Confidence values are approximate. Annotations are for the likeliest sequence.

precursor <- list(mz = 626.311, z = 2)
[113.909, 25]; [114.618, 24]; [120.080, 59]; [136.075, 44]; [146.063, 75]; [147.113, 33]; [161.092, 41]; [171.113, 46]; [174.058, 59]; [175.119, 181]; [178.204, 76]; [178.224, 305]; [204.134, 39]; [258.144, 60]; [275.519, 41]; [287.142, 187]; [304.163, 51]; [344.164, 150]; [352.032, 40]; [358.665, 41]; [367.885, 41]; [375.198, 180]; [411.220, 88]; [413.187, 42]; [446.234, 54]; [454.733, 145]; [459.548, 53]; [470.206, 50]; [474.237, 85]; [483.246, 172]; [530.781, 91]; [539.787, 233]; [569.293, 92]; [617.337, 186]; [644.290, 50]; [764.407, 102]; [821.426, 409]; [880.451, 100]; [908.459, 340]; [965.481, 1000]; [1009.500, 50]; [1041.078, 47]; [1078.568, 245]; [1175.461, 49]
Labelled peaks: immonium F 120.080, a1 146.063, int(LG) 171.113, b1 174.058, y1 175.119, int(LGS) 258.144, b2 287.142, y2 304.163, b3 344.164, y3 375.198, y6 2+ 411.220, b4-H2O 413.187, y7 2+ 454.733, b5-H2O 470.206, y8-H2O 2+ 474.237, y8 2+ 483.246, y9-H2O 2+ 530.781, y9 2+ 539.787, y4 617.337, y5 764.407, y6 821.426, y7 908.459, y8 965.481, y9 1078.568
Interpretation: [Acetyl]-MLGSGFK[GG]AER, 0.99
Mods: acetylation on the N-terminus and a diglycine remnant of ubiquitin on K7
Theoretical neutral mass: 1250.6078 Da
Intensity explained: 77%
Backbone bonds with an ion: 9 of 9
From protein: IST1 homolog (IST1, P53990)
Observed mass: 1250.607 Da
Order not shown by the fragments: none

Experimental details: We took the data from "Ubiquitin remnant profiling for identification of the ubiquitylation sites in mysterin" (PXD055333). The specimen is from Homo sapiens. Conditions of this sample: strain: HEK293T; material: cells; genotype: mysterin wild type overexpression; extract: K-ε-GG ubiquitin remnant peptide enrichment. The digestion used trypsin. These are HCD spectra acquired on Orbitrap Fusion Lumos.